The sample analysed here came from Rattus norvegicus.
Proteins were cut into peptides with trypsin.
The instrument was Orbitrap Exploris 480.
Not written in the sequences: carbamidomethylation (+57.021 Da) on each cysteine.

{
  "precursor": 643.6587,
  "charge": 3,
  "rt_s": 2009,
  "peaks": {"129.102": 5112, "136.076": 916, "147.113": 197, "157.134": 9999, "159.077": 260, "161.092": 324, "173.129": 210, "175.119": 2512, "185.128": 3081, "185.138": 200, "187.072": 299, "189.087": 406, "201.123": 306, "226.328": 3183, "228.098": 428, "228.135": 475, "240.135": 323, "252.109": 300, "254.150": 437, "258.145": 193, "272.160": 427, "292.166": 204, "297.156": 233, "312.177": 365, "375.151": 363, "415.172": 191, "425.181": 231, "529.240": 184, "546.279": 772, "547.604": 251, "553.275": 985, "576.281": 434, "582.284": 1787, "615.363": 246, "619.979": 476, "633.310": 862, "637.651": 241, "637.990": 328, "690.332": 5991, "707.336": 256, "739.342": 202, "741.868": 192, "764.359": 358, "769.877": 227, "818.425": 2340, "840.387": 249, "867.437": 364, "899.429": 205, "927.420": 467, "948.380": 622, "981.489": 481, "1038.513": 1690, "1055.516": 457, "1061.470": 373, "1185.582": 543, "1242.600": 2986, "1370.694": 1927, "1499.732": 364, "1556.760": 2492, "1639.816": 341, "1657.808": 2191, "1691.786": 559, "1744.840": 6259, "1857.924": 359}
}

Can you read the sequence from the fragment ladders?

The precursor at m/z 643.6587 with charge 3+ has a neutral mass of 1927.954 Da.

Series: y; read from: C-terminus; start: water plus a proton (19.018):
y1 175.119: +156.101 = R
y2 312.177: +137.058 = H
y4 546.279: +234.102 = a gap, perhaps A + Y, or F + S, or H + P
y5 633.310: +87.031 = S
y6 690.332: +57.022 = G
y7 818.425: +128.093 = K
y8 981.489: +163.064 = Y
y9 1038.513: +57.024 = G
y10 1185.582: +147.069 = F
y11 1242.600: +57.018 = G
y12 1370.694: +128.094 = K
y13 1499.732: +129.038 = E
y14 1556.760: +57.028 = G
y15 1657.808: +101.048 = T
y16 1744.840: +87.032 = S
y17 1857.924: +113.084 = L/I
The gap from the last y ion to the whole peptide (MH+) is 71.04, which corresponds to A

From a start of one proton (1.007), the b ions read from the N-terminal end:
b2 185.128: +184.121 = a gap, perhaps A + L/I
b3 272.160: +87.032 = S

From these steps alone: ALSTGEKGFGYKGS<234.102>HR. Each L may be isoleucine.

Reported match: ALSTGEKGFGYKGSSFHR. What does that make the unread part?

234.102 Da is SF, whose residues add up to 234.100.
Calculated mass 1927.954 Da; observed 1927.954 Da.

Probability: 0.99
Peak assignments:
  136.076 immonium Y
  157.134 a2
  159.077 int(TG)
  161.092 int(ST-28)
  173.129 int(LS-28)
  175.119 y1
  185.128 b2
  187.072 int(GE)
  189.087 int(ST)
  201.123 int(LS)
  240.135 int(EK-18)
  254.150 b3-18
  258.145 int(EK)
  272.160 b3
  292.166 int(YK)
  312.177 y2
  375.151 int(STGE)
  425.181 int(GFGY)
  546.279 y4
  553.275 y15^3
  582.284 y16^3
  619.979 y17^3
  633.310 y5
  637.651 precursor-18^3
  637.990 precursor-18^3 M+1
  690.332 y6
  769.877 y14-18^2
  818.425 y7
  981.489 y8
  1038.513 y9
  1185.582 y10
  1242.600 y11
  1370.694 y12
  1499.732 y13
  1556.760 y14
  1657.808 y15
  1744.840 y16
  1857.924 y17